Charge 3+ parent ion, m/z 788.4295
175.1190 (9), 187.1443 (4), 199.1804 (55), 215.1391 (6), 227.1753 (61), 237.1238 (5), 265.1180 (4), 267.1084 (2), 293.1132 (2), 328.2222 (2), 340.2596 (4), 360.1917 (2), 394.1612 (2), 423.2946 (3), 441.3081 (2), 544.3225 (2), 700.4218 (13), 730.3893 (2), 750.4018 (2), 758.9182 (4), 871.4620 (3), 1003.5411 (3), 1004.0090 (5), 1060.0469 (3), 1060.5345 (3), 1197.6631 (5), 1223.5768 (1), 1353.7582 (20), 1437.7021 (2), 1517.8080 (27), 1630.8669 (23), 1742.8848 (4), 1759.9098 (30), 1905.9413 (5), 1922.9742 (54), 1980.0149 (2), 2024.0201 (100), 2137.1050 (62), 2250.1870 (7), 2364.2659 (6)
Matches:
  ILITYENYPELKADQQLRR: secure
Modifications: none; Molecular formula: C106H171N29O32; Calculated monoisotopic mass: 2362.2645 Da; Error: +0.9 ppm; Matched intensity: 90%; Cleavages seen: 10 of 18; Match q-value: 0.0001; Protein match: LemA family protein (NVIE_017520, A0A060HLB9); Protein positions: 110-128; Protein's organism: Nitrososphaera viennensis; Observed mass: 2362.267 Da; Residues whose order the peaks leave open: P9-D14, Q15-R18
Peak annotations: 175.1190 y1 | 700.4218 y5 | 1353.7582 y11 | 758.9182 y12^2 | 1630.8669 y13 | 1759.9098 y14 | 1922.9742 y15 | 2024.0201 y16 | 2137.1050 y17 | 2250.1870 y18 | 227.1753 b2 | 340.2596 b3 | 441.3081 b4 | 750.4018 y12-NH3^2 | 1742.8848 y14-NH3 | 1905.9413 y15-NH3 | 1004.0090 y16-NH3^2 | 1060.0469 y17-H2O^2 | 1060.5345 y17-NH3^2 | 423.2946 b4-H2O | 730.3893 b12-H2O^2 | 199.1804 a2 | 187.1443 int(IT-CO) | 215.1391 int(IT) | 237.1238 int(TY-CO) | 265.1180 int(TY) | 293.1132 int(YE) | 328.2222 int(LIT) | 394.1612 int(TYE)

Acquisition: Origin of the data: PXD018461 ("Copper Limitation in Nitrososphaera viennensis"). Material from Nitrososphaera viennensis EN76 was analysed. Biomass filtered, bead-beating lysis, TRIzol protein extraction, methanol/acetone wash, in-solution Lys-C/trypsin digestion, desalting; 0.5 µg peptides on EASY-Spray C18, label-free DDA HCD on Q Exactive Plus. Sample conditions: strain: EN76; material: cells; treatment: copper limitation (TETA chelator); time: 13 days; extract: TRIzol protein extract. Cleavage enzyme: trypsin. Measured on Q Exactive Plus. Multiply charged fragments may be listed at their singly charged m/z, since the data were charge-deconvoluted.